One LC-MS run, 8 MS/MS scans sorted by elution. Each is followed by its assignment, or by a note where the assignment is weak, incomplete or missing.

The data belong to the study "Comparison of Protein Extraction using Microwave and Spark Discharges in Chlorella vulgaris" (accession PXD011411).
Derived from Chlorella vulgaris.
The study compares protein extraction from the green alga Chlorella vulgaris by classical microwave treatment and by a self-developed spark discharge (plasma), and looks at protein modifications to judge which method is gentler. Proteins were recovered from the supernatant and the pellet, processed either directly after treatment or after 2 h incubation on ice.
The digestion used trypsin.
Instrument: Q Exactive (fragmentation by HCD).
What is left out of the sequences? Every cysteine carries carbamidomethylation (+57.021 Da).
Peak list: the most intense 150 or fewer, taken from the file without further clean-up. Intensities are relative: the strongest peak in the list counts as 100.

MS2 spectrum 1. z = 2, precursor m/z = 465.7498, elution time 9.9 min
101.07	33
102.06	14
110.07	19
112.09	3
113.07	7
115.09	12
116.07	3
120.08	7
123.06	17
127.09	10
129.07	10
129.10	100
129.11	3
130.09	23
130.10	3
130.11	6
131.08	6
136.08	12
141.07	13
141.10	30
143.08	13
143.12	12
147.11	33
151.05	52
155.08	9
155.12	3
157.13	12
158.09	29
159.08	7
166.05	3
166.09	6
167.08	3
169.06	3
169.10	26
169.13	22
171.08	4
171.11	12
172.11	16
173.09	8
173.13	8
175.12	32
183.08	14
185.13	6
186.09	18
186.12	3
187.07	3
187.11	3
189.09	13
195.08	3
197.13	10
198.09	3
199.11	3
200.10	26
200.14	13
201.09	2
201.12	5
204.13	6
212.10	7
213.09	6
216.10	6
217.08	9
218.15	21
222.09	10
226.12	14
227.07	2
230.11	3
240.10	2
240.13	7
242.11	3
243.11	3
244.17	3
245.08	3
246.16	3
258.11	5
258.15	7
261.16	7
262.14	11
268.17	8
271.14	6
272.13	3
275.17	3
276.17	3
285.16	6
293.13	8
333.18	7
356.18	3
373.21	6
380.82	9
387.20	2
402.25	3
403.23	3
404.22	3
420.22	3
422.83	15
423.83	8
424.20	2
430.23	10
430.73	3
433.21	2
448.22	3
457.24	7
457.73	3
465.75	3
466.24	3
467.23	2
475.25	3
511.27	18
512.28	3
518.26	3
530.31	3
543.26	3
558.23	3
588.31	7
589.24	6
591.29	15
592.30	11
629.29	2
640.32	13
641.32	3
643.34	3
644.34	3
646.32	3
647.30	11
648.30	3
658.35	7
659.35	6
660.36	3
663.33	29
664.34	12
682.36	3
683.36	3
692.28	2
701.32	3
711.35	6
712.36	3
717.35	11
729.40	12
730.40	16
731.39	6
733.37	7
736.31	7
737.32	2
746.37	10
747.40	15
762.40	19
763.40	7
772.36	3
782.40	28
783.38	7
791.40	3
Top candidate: APVASTADAK, very strong, 98%
Modified residues: none
Molecular formula: C39H67N11O15
Order taken from the database: S5-T6
Ions assigned:
- y1-H2O, 129.10
- y1-NH3, 130.09
- a2, 141.10
- y1, 147.11
- b2, 169.10
- y2-H2O, 200.14
- y2-NH3, 201.12
- y2, 218.15
- b3, 268.17
- y3, 333.18
- y4, 404.22
- y9++, 430.23
- y9++ M+1, 430.73
- precursor++, 465.75
- y6, 592.30
- y7, 663.33
- y7 M+1, 664.34
- y8, 762.40

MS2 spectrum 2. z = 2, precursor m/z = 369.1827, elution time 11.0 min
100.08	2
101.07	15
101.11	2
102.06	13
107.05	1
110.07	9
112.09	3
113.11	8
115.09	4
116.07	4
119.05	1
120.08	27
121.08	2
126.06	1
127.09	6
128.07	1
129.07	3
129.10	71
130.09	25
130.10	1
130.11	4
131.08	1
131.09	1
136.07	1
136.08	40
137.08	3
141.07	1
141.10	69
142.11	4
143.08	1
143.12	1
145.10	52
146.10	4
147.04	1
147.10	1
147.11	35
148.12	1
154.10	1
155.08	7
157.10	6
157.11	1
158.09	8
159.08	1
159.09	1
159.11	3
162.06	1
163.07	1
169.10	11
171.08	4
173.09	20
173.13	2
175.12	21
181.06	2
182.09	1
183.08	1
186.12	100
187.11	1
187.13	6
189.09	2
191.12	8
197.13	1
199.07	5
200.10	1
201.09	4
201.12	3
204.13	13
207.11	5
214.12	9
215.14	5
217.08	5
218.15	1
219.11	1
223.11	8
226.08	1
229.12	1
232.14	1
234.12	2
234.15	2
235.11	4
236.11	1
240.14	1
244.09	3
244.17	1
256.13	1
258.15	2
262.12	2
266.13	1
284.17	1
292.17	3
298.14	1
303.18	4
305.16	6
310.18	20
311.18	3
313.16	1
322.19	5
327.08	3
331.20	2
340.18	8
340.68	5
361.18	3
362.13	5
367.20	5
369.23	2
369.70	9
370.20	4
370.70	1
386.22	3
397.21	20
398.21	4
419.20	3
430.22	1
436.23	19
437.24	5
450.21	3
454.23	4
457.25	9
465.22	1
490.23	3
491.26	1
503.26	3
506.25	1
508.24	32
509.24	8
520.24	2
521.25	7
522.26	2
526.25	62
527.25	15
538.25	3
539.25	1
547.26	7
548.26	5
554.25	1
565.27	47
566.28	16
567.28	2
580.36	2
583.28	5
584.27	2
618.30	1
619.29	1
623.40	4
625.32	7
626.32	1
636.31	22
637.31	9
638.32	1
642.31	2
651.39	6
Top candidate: TAVM[Oxidation]SGR, weak, 40%; else something else, weak, 60%
Ions assigned:
- imm. R-NH3, 112.09
- a2, 145.10
- a2 M+1, 146.10
- b2-H2O, 155.08
- y1-H2O, 157.11
- y1-NH3, 158.09
- b2, 173.09
- y1, 175.12
- y2, 232.14
- a3, 244.17
- b4, 419.20
- y5-H2O, 547.26
- y5-NH3, 548.26
- y5, 565.27
- y5 M+1, 566.28
- y5 M+2, 567.28
- y6-H2O, 618.30
- y6-NH3, 619.29
- y6, 636.31
- y6 M+1, 637.31
- y6 M+2, 638.32

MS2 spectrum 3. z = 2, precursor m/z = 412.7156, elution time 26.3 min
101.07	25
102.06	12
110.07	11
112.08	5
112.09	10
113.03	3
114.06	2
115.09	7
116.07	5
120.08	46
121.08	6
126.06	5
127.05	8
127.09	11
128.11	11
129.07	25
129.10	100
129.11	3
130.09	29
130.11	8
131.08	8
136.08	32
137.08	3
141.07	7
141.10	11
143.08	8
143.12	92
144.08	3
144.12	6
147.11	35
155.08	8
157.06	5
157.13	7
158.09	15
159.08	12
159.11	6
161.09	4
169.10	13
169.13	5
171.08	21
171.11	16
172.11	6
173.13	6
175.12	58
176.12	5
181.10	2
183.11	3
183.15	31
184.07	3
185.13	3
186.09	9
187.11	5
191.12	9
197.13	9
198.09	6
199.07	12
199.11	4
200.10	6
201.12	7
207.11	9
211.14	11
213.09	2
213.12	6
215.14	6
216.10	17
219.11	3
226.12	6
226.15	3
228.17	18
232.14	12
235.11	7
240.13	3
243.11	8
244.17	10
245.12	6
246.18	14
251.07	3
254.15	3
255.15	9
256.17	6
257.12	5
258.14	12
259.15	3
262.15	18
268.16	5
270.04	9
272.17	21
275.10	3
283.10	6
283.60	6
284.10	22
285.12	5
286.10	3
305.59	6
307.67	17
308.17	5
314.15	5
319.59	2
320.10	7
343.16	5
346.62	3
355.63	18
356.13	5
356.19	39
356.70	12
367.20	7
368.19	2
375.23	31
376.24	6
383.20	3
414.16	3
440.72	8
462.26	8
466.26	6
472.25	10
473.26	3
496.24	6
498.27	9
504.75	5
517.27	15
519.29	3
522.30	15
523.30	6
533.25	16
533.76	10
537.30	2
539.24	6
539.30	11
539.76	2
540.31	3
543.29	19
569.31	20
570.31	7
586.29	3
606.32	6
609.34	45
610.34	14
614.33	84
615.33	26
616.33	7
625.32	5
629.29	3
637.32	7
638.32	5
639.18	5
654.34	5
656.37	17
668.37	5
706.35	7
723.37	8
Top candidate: TNSFISR, very strong, 98%
Modified residues: none
Molecular formula: C35H57N11O12
Order taken from the database: none
Ions assigned:
- imm. R-NH3, 112.09
- imm. F, 120.08
- imm. F M+1, 121.08
- imm. R, 129.11
- y1-NH3, 158.09
- y1, 175.12
- y1 M+1, 176.12
- b2-H2O, 198.09
- b2-NH3, 199.07
- b2, 216.10
- y2-NH3, 245.12
- y2, 262.15
- b3-H2O, 285.12
- b3-NH3, 286.10
- y3, 375.23
- y3 M+1, 376.24
- y4, 522.30
- y4 M+1, 523.30
- y5, 609.34
- y5 M+1, 610.34
- y6-NH3, 706.35
- y6, 723.37

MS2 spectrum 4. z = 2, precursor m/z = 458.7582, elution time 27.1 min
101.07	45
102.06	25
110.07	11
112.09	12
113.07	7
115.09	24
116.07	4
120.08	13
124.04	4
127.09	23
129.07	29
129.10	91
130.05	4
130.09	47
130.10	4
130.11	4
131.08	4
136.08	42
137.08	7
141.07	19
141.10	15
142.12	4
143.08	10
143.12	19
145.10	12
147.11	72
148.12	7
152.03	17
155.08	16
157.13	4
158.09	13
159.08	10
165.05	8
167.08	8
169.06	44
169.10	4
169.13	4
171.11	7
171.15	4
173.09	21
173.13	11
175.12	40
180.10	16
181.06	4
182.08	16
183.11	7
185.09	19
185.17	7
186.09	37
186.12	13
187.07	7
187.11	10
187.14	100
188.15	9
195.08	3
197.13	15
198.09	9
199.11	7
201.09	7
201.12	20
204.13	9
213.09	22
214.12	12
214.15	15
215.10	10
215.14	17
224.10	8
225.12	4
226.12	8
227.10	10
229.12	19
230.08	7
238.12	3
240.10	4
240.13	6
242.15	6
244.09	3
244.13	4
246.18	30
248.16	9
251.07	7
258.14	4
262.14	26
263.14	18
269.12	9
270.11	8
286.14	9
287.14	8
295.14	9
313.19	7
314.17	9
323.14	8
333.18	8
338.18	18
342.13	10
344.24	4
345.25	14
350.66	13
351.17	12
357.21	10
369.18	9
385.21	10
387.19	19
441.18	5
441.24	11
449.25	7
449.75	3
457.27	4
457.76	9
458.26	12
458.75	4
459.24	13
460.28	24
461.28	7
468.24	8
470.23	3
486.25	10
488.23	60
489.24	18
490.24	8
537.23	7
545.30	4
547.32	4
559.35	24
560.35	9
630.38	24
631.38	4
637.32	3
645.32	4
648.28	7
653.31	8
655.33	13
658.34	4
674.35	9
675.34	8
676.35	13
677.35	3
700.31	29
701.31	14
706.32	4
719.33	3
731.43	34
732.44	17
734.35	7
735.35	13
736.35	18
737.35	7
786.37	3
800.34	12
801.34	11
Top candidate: GQTAVDVVK, strong, 85%; else something else, very weak, 15%
Modified residues: none
Molecular formula: C39H69N11O14
Order taken from the database: G1-Q2, V5-D6
Ions assigned:
- imm. Q, 101.07
- y1-H2O, 129.10
- y1-NH3, 130.09
- y1, 147.11
- y1 M+1, 148.12
- a2, 158.09
- b2-NH3, 169.06
- b2, 186.09
- y2, 246.18
- b3-H2O, 269.12
- b3-NH3, 270.11
- AVD internal, 286.14
- b3, 287.14
- VDV internal, 314.17
- y3, 345.25
- y7-H2O++, 357.21
- AVDV internal, 385.21
- TAVD internal, 387.19
- y5, 559.35
- y5 M+1, 560.35
- y6, 630.38
- y6 M+1, 631.38
- y7, 731.43

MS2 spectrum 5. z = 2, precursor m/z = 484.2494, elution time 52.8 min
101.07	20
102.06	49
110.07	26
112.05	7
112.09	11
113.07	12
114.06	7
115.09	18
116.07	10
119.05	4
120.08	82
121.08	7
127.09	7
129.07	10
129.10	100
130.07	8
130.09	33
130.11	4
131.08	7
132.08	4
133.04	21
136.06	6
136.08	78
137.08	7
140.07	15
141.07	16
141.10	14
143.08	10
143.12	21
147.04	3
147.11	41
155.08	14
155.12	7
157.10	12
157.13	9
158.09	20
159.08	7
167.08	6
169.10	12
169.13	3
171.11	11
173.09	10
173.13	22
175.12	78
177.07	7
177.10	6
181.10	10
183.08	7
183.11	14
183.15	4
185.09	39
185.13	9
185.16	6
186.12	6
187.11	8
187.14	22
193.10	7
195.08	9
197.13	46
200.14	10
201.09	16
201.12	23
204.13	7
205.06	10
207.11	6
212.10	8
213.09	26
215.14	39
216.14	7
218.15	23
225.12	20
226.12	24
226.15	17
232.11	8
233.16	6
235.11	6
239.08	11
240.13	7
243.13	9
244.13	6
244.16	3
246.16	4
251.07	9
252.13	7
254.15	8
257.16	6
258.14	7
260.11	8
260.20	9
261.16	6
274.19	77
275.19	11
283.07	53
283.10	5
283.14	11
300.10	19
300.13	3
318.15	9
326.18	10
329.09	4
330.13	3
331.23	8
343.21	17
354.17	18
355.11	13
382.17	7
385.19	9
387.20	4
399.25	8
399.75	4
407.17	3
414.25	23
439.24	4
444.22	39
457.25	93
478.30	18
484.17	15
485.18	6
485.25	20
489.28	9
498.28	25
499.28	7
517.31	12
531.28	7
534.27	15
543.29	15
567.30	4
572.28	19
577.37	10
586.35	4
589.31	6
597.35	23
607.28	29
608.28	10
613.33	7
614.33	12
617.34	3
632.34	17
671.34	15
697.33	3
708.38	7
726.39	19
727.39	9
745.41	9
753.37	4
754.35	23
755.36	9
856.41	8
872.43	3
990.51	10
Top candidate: [Gln->pyro-Glu]-QLEAEAPAR, weak, 60%; else something else, weak, 40%
Ions assigned:
- imm. Q, 101.07
- imm. E, 102.06
- imm. R-NH3, 112.09
- y1-NH3, 158.09
- y1, 175.12
- a2, 197.13
- b2-H2O, 207.11
- b2, 225.12
- y2, 246.16
- y3-NH3, 326.18
- y3, 343.21
- b3, 354.17
- y4, 414.25
- y5, 543.29
- y6, 614.33
Likely co-fragmented peptide: M[Oxidation]GLAASGTLDKDVR, charge 3, m/z 483.92; its peaks: b2 205.06, y2 274.19, b3 318.15, y4 517.31, y5 632.34, y6 745.41

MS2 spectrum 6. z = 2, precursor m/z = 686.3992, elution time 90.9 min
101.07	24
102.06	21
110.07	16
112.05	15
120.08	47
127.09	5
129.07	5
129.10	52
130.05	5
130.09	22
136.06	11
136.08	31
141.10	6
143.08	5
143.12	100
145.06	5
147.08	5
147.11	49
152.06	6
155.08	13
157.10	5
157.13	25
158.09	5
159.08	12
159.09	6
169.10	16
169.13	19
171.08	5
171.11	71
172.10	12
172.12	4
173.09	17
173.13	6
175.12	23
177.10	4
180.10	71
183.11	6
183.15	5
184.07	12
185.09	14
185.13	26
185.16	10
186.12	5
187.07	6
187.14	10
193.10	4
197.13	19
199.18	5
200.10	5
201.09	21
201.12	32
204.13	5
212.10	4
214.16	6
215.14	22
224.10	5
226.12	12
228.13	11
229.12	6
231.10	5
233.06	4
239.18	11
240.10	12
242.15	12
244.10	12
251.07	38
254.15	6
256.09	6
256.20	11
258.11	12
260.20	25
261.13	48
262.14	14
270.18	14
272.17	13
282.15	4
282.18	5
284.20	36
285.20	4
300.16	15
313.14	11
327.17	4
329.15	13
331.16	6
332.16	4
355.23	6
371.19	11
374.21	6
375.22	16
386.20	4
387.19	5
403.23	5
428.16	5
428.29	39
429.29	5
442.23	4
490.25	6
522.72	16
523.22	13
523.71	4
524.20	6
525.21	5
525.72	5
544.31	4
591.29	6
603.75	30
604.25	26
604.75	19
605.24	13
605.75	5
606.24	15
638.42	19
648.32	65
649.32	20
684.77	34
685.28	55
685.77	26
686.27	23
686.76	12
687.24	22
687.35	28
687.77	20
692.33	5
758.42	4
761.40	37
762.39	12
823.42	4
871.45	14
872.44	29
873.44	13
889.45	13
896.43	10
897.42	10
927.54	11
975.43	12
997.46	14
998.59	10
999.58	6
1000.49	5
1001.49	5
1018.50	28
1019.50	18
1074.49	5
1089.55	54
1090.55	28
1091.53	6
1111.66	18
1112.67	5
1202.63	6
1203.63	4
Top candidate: LM[Oxidation]IATSTPLPALK, strong, 90%
Modified residues: oxidation on M2
Molecular formula: C62H110N14O18S
Order taken from the database: L1-M2, T5-T7, P8-L9, P10-A11
Ions assigned:
- y1-H2O, 129.10
- y1-NH3, 130.09
- y1, 147.11
- b2-CH4SO, 197.13
- y2, 260.20
- b2, 261.13
- b3, 374.21
- y4, 428.29
- y4 M+1, 429.29
- y6, 638.42
- y9, 927.54
- y10, 998.59
- y11, 1111.66
- y11 M+1, 1112.67
Likely co-fragmented peptide: GIIAEQLGTDLDK, charge 2, m/z 686.87; its peaks: b2 171.11, y2 262.14, b3 284.20, b4 355.23, y3 375.22, y4 490.25, y6 648.32, y7 761.40, y9 1018.50, y10 1089.55, y11 1202.63

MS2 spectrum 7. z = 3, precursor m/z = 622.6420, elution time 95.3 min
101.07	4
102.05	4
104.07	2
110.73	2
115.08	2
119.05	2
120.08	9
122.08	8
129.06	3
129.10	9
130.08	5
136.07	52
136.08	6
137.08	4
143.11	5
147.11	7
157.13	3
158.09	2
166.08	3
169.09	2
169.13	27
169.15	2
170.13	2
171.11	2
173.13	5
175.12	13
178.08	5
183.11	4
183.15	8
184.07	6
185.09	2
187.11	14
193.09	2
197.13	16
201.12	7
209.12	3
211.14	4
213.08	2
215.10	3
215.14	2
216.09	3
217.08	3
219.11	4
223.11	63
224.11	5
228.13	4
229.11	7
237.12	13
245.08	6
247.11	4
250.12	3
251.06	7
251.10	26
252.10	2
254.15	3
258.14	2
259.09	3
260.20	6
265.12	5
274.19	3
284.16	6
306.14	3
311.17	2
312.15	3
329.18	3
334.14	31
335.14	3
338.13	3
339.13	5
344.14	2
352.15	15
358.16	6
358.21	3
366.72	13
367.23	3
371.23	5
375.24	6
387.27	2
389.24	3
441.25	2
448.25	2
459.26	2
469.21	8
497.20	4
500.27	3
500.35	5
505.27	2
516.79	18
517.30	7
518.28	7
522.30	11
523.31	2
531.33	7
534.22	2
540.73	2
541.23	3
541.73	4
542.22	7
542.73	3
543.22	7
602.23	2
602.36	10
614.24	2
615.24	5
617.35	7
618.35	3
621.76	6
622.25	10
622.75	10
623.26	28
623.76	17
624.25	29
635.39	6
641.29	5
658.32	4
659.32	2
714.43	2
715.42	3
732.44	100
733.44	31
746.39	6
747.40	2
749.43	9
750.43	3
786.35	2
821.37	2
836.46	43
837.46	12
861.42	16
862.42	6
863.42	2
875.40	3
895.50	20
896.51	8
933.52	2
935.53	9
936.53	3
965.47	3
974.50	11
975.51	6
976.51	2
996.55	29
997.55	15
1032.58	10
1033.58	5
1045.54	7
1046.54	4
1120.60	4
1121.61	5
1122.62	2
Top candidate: unassigned

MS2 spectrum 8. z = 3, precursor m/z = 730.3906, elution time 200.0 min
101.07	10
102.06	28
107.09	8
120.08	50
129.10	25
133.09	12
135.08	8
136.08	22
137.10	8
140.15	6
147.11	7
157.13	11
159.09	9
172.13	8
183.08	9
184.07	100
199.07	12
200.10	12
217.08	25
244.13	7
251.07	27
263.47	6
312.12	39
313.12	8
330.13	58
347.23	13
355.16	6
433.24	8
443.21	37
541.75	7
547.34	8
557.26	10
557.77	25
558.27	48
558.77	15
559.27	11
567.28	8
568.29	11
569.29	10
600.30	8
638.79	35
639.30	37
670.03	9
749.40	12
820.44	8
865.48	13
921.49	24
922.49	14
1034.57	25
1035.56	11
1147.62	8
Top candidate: [Acetyl]-ASELIDTAQAILTASDTVISK, strong, 90%
Modified residues: acetylation on the N-terminus
Molecular formula: C94H161N23O36
Order taken from the database: A1-E3, I5-I11, S15-D16, T17-V18, I19-S20
Ions assigned:
- imm. Q, 101.07
- imm. E, 102.06
- y1-H2O, 129.10
- y1, 147.11
- b2-H2O, 183.08
- b3-H2O, 312.12
- b3-H2O M+1, 313.12
- b3, 330.13
- y3, 347.23
- b4, 443.21
- y5, 547.34
- y7, 749.40
- y8, 820.44
- y9, 921.49
- y9 M+1, 922.49
- y10, 1034.57